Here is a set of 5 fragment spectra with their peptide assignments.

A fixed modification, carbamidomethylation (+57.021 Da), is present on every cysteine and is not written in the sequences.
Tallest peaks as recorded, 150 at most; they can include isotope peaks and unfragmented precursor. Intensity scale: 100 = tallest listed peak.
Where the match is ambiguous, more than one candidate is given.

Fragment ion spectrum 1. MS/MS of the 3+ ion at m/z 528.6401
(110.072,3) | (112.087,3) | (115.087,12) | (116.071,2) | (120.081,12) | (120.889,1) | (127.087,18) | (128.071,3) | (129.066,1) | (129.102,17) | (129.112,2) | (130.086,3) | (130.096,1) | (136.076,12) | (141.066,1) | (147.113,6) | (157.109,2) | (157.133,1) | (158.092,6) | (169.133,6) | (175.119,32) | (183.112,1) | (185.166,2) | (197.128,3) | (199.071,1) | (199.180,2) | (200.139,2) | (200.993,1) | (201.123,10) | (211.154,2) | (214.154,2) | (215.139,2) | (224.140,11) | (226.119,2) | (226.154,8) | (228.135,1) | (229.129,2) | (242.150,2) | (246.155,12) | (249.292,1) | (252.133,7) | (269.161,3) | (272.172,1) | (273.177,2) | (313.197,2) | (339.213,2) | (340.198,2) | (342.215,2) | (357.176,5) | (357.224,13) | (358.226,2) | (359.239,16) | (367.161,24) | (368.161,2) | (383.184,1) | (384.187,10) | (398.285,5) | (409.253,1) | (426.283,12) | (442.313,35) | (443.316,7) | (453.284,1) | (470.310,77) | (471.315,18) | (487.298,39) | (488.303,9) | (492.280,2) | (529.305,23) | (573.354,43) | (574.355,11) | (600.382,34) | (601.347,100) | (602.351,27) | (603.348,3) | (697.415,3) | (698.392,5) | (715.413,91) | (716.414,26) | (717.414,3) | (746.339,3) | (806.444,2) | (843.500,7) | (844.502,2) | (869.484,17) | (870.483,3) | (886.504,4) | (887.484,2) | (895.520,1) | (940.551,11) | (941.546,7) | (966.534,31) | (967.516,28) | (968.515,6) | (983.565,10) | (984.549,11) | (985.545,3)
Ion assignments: b5 (601.347), y6 (715.413), b4 (470.310), a5 (573.354), y4 (487.298), a4 (442.313), y5 (600.382), y1 (175.119), b8-NH3 (967.516), b5 isotope (602.351), y6 isotope (716.414), b4 isotope (471.315), y7-NH3 (869.484), y3 (359.239), b3 (357.224), y2 (246.155), b2-NH3²⁺ (120.081), a5 isotope (574.355), int. VT (201.123), int. PK[Carbamyl]D (384.187), y8 (983.565), y4 isotope (488.303), a4 isotope (443.316), b8-NH3 isotope (968.515), y1-NH3 (158.092), b6 (698.392), int. DIQ (357.176), y7 (886.504), int. PK[Carbamyl] (269.161), Imm-R-NH3 (112.087), y7-NH3 isotope (870.483), y6 2nd isotope (717.414), int. TI-H2O (197.128), int. IQ (242.150), y2-NH3 (229.129), a1 (129.112), b3-H2O (339.213), y1-H2O (157.109), int. TI (215.139), y8²⁺ (492.280), y3-NH3 (342.215), b3 isotope (358.226), int. IQ-CO (214.154), b3-NH3 (340.198), int. VT-H2O (183.112), b4-NH3 (453.284)
Sequences that fit: {"RVTIMPK[Carbamyl]DIQLAR": 0.99}
Modifications: carbamylation on K7
Monoisotopic mass: 1582.8977 Da
Mass error: +0.5 ppm
Bond coverage: 10 of 12
Neutral mass: 1582.898 Da

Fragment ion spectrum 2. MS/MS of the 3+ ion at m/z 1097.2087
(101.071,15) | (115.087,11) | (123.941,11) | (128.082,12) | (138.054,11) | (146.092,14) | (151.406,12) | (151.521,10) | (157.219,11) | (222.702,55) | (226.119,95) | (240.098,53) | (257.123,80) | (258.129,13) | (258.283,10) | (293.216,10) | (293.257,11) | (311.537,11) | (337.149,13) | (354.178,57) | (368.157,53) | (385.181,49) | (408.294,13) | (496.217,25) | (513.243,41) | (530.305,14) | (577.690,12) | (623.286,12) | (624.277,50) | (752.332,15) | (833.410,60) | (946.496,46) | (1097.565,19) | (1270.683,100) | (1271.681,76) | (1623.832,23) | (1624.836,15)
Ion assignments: y12 (1270.683), int. QP (226.119), b2 (257.123), y12 isotope (1271.681), y8 (833.410), int. QQP (354.178), b3-NH3 (368.157), b2-NH3 (240.098), b5-NH3 (624.277), b3 (385.181), y9 (946.496), b4 (513.243), b4-NH3 (496.217), y15 (1623.832), a1 (101.071), b6-NH3 (752.332), y15 isotope (1624.836), y5 (530.305), b2 isotope (258.129), b5-H2O (623.286)
Sequences that fit: {"QQQQQQQQQQQQQPQQPQVLSSEGGQLR as its M+1 isotope": 0.90}
Modifications: none
Monoisotopic mass: 3287.5991 Da
Bond coverage: 8 of 27
Neutral mass: 3288.604 Da (M+1 peak)

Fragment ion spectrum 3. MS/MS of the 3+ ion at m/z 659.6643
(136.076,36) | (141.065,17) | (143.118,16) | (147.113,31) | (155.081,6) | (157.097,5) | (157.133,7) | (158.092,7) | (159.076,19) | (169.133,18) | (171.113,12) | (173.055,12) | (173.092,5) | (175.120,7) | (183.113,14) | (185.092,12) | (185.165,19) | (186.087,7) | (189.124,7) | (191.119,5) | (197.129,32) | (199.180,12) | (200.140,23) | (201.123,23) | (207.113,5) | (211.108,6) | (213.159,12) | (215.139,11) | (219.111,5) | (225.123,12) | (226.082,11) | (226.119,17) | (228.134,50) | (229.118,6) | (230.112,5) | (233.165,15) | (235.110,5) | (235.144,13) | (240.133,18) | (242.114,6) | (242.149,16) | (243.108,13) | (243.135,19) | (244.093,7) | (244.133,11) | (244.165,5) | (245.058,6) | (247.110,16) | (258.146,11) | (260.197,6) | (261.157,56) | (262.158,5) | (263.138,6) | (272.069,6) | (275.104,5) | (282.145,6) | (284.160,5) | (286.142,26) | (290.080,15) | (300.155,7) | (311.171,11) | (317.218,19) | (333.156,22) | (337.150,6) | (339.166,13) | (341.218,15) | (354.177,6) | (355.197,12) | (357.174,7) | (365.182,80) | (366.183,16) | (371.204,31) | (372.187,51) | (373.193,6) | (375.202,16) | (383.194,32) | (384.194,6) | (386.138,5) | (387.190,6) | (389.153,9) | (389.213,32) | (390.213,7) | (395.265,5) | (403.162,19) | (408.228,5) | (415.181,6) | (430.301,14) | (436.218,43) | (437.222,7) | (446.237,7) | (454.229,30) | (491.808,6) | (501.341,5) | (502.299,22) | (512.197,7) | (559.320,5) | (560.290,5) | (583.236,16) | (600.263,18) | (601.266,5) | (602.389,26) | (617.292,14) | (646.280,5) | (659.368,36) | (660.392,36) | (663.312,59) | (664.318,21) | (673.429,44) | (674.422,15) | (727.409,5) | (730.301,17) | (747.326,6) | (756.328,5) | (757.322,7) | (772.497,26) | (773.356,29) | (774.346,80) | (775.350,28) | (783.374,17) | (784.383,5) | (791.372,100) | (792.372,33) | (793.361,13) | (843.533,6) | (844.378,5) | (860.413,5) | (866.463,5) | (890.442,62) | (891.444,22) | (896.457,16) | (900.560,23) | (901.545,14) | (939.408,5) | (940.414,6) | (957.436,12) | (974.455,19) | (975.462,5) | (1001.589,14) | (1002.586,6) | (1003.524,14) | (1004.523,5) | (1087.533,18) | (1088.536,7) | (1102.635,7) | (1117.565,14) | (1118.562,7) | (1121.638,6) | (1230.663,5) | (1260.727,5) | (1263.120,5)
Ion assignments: y6 (791.372), y6-NH3 (774.346), y7 (890.442), y2 (261.157), y3-NH3 (372.187), y6 isotope (792.372), y3 (389.213), y3-H2O (371.204), y1 (147.113), y6-NH3 isotope (775.350), b3 (286.142), y4 (502.299), y7 isotope (891.444), int. NAF (333.156), b9 (974.455), int. Q[Deamidated]CI (403.162), y4-NH3²⁺ (243.135), b10 (1087.533), b6 (600.263), b7-NH3 (730.301), b6-NH3 (583.236), int. FLN (375.202), int. LNL (341.218), y8 (1003.524), y9 (1117.565), int. LEN-H2O (339.166), b2 (173.055), b9-NH3 (957.436), a3 (258.146), y2-NH3 (244.133), int. NAFL (446.237), y9 isotope (1118.562), int. LEN (357.174), b5-NH3 (512.197), b10 isotope (1088.536), y3 isotope (390.213), b7 (747.326), a4 (387.190), b4 (415.181), y3-NH3 isotope (373.193), b9 isotope (975.462), y2 isotope (262.158), b8 (860.413), y8 isotope (1004.523), b6 isotope (601.266), y10 (1230.663)
Sequences that fit: {"GDLENAFLNLVQ[Deamidated]CIQNK": 0.90, "GDLENAFLNLVQCIQ[Deamidated]NK": 0.05}
Modifications: deamidation on Q12
Monoisotopic mass: 1975.9673 Da
Mass error: +1.9 ppm
Bond coverage: 13 of 16
Neutral mass: 1975.971 Da

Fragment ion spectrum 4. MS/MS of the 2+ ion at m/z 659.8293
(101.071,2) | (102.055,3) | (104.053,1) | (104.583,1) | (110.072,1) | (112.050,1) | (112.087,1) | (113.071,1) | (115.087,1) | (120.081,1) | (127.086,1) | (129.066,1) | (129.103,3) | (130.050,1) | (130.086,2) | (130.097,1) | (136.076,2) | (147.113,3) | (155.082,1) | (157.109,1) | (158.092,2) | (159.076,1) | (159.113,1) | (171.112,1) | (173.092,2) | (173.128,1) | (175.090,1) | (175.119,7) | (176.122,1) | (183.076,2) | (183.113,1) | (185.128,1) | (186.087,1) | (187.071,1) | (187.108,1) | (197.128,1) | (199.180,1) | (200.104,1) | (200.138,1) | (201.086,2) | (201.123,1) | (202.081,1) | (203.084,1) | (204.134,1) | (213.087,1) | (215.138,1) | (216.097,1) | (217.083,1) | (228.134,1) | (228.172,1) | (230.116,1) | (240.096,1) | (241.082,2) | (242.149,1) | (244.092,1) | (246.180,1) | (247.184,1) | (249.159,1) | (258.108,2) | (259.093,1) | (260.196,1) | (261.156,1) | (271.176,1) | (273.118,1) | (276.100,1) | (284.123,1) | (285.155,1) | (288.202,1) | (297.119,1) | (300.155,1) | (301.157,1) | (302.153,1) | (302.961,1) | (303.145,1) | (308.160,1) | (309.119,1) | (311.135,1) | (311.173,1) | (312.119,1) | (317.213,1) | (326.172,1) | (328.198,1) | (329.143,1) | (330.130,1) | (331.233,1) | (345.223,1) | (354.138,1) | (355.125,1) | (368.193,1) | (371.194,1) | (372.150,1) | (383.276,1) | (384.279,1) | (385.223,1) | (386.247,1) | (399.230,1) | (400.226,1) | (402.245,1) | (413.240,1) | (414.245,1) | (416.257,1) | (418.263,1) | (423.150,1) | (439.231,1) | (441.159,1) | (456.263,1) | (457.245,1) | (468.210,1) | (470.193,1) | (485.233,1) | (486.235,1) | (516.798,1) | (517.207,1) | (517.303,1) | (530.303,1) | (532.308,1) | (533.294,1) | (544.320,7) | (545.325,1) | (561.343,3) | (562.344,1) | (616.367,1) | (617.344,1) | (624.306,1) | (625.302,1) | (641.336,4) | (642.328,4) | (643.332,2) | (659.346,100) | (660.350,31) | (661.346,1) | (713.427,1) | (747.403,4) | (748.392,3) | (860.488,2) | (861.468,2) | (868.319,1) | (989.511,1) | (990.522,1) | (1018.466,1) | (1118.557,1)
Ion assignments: y7 (747.403), a1 (102.055), y1 (147.113), y1-H2O (129.103), a2 (173.092), y1-NH3 (130.086), b2-H2O (183.076), Imm-Q (101.071), y8 (860.488), b2 (201.086), b3-H2O (312.119), y9 (989.511), y2 (260.196), b3 (330.130), y9 isotope (990.522), y5 (532.308), y10 (1118.557), y4 (418.263), y3 (331.233), b4-H2O (441.159), int. NSA (273.118)
Sequences that fit: {"EAQ[Deamidated]ELSQNSAIK": 0.98}
Modifications: deamidation on Q3
Monoisotopic mass: 1317.6412 Da
Mass error: +2.1 ppm
Bond coverage: 9 of 11
Neutral mass: 1317.644 Da

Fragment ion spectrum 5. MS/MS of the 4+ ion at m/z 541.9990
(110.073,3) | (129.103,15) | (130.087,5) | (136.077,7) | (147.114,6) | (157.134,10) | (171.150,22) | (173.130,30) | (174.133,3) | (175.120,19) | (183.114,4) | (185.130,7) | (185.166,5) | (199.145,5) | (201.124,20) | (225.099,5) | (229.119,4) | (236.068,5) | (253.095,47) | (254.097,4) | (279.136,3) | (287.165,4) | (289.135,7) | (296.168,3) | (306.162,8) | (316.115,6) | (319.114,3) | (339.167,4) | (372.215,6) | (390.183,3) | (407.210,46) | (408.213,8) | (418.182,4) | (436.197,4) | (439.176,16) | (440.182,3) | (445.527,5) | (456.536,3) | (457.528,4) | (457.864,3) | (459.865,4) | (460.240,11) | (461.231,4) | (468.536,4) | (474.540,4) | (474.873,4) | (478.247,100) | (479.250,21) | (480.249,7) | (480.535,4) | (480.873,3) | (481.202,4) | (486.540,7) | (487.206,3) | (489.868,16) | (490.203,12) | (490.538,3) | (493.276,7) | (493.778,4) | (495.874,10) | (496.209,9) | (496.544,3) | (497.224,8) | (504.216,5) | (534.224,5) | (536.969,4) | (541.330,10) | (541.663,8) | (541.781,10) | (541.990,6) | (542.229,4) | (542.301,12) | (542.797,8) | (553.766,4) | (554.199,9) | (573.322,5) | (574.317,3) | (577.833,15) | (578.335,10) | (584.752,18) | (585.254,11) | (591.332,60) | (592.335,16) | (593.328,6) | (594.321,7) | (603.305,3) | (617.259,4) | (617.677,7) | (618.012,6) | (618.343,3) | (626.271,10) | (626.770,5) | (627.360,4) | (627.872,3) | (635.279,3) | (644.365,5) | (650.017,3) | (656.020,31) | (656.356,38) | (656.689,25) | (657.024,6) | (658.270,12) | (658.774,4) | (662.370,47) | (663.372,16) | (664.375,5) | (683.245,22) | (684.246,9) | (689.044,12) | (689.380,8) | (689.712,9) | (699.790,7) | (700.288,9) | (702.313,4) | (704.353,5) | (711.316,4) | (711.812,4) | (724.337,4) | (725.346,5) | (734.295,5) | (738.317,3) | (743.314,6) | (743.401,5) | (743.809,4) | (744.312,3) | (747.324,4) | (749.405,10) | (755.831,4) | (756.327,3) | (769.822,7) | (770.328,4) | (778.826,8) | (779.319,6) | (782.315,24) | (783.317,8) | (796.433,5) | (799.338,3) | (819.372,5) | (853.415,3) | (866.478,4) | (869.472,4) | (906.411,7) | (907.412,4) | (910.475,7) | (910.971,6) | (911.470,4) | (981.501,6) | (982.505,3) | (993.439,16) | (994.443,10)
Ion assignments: y4 (478.247), y5 (591.332), y6 (662.370), b2 (253.095), y3 (407.210), b6 (782.315), b5 (683.245), y4 isotope (479.250), int. EV-CO (201.124), y1 (175.120), b9²⁺ (584.752), y5 isotope (592.335), y6 isotope (663.372), b3 (439.176), b10²⁺ (658.270), y4-H2O (460.240), b9²⁺ isotope (585.254), int. AL-CO (157.134), y7 (749.405), b4 (554.199), b5 isotope (684.246), b11-NH3²⁺ (700.288), y3 isotope (408.213), y2 (306.162), b6 isotope (783.317), b13-H2O²⁺ (778.826), b11-H2O²⁺ (699.790), y4 2nd isotope (480.249), y2-NH3 (289.135), int. AL (185.130), b13-NH3²⁺ (779.319), y6-H2O (644.365), int. KEEM[Oxidation] (534.224), a2 (225.099), y5-H2O (573.322), y6 2nd isotope (664.375), int. EV (229.119), b10²⁺ isotope (658.774), b2 isotope (254.097), y5-H2O²⁺ (287.165), Imm-H (110.073), y5²⁺ (296.168), b3 isotope (440.182), y3-NH3 (390.183)
Sequences that fit: {"DHWDEVKEEM[Oxidation]TSALATMR": 0.99}
Modifications: oxidation on M10
Monoisotopic mass: 2163.9565 Da
Mass error: +4.8 ppm
Bond coverage: 14 of 17
Neutral mass: 2163.967 Da

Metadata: Species of origin: Homo sapiens. Enzymatic digestion was performed using trypsin. The technique used to fragment the peptides was HCD.